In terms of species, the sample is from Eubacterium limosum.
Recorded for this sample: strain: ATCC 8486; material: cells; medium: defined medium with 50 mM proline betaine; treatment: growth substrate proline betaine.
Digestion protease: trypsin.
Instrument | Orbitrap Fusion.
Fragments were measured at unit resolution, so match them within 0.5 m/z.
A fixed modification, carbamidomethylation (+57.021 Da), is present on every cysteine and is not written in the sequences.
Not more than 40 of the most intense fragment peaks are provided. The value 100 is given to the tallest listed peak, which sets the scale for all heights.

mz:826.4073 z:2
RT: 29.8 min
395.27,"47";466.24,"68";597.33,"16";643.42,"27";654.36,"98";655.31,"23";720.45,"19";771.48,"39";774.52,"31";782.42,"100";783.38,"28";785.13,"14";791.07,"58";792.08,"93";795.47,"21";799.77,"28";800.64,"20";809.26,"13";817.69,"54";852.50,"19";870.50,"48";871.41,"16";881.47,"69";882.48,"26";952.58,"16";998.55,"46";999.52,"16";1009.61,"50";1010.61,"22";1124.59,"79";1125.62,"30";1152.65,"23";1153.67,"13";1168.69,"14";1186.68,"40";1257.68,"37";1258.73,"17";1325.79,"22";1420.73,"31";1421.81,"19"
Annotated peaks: y3 at 395.27, y4 at 466.24, y5 at 597.33, y6 at 654.36, y7 at 782.42, y8 at 881.47, y9 at 952.58, y10 at 1009.61, y11 at 1124.59, y14++ at 720.45, b6 at 643.42, b8 at 771.48, b9 at 870.50, b10 at 998.55, b12 at 1186.68, b13 at 1257.68, b14 at 1420.73, b9-H2O at 852.50, b12-H2O at 1168.69, prec-H2O++ at 817.69, y6 iso1 at 655.31, y7 iso1 at 783.38, b9 iso1 at 871.41, y8 iso1 at 882.48, b10 iso1 at 999.52, y10 iso1 at 1010.61, y11 iso1 at 1125.62, b13 iso1 at 1258.73, b14 iso1 at 1421.81
Candidates, best first:
1. IVDSLDGAVQGMAYGR [confident]
Modified residues: none
Molecular formula: C70H114N20O24S
Monoisotopic mass: 1650.8036 Da
Measured neutral mass: 1650.800 Da